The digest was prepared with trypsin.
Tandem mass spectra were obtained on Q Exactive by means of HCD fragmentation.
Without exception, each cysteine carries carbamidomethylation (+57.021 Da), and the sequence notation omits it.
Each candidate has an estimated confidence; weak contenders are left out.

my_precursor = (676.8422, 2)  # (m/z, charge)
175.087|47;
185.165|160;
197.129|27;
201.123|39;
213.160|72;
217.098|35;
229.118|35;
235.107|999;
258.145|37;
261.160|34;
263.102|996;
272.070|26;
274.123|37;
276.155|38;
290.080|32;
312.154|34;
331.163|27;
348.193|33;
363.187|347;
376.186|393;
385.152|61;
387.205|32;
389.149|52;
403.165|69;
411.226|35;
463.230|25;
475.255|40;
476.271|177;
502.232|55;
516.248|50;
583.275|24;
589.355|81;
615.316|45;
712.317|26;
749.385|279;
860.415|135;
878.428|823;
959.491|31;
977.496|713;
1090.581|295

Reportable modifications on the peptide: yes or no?
No modification to report.

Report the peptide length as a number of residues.
The peptide has 11 residues.

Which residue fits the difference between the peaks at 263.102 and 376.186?
The spacing comes out at 113.084. That corresponds to leucine or isoleucine (L/I), residue mass 113.084.

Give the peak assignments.
- y2 +EK, 276.155
- y3 +S, 363.187
- y4 +L, 476.271
- y5 +L, 589.355
- y6 +C, 749.385
- y7 +E, 878.428
- y8 +V, 977.496
- y9 +L, 1090.581
- b2 +DF, 263.102
- b3 +L, 376.186
- b4 +V, 475.255
- y2-H2O, 258.145
- y7-H2O, 860.415
- y8-H2O, 959.491
- a2, 235.107
- a3, 348.193
- LV-CO internal, 185.165
- LS internal, 201.123
- LV internal, 213.160
- VE internal, 229.118
- FL internal, 261.160
- EC-H2O internal, 272.070
- CL internal, 274.123
- EC internal, 290.080
- ECL-H2O internal, 385.152
- CLL internal, 387.205
- VEC internal, 389.149
- ECL internal, 403.165
- LVEC internal, 502.232
- ECLL internal, 516.248

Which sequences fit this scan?
  DFLVECLLSEK (0.99)

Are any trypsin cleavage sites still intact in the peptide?
None were missed.

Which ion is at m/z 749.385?
The ion observed at m/z 749.385 is y6. It represents the last 6 residues (CLLSEK), charge 1+.